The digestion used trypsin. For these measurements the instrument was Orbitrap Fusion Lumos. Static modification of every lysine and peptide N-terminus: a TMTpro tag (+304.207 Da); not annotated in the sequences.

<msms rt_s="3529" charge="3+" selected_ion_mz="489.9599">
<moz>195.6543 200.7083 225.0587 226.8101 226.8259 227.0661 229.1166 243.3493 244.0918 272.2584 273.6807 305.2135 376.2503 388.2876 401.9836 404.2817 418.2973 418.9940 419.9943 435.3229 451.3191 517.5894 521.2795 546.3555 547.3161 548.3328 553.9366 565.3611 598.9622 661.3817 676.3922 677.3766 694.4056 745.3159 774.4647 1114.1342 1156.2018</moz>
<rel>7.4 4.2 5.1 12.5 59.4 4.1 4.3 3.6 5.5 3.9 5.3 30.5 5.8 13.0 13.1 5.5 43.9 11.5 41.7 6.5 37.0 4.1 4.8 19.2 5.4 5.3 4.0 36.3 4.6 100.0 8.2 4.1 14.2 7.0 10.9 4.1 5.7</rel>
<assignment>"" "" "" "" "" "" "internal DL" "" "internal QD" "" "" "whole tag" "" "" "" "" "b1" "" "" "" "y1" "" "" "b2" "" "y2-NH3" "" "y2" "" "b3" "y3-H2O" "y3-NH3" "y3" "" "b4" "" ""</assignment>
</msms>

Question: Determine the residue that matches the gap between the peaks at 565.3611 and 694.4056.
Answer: With a residue mass of 129.0426, glutamate (E) matches the gap of 129.0445.

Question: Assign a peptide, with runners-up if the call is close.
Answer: IQDLENK
Conf.: near certain

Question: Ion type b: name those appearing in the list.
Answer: b1, b2, b3 and b4.